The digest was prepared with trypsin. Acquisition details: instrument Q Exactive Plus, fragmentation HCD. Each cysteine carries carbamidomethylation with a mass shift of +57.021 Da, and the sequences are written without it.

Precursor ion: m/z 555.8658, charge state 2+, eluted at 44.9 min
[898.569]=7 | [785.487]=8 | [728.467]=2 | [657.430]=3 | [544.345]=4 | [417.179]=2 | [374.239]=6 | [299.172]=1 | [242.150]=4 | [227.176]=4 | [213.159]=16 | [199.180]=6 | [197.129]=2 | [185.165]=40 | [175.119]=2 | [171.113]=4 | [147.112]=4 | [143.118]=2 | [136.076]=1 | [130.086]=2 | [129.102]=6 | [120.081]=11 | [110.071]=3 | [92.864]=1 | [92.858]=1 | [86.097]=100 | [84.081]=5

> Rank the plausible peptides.
IVIGALGLGGLK 0.99

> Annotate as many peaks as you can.
m/z 84.08: K-NH3 immonium
m/z 86.10: L/I immonium
m/z 129.10: y1-H2O
m/z 130.09: y1-NH3
m/z 143.12: int IG-CO
m/z 147.11: y1
m/z 171.11: int IG
m/z 185.17: a2
m/z 213.16: b2
m/z 242.15: int IGA
m/z 299.17: int GALG
m/z 374.24: y4
m/z 544.35: y6
m/z 657.43: y7
m/z 728.47: y8
m/z 785.49: y9
m/z 898.57: y10

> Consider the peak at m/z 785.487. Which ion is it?
The signal at m/z 785.487 is annotated y9: the last 9 residues (GALGLGGLK), charge 1+.

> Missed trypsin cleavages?
No.

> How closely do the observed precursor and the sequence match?
Since the calculated m/z is 555.8659, the error works out to -0.2 ppm.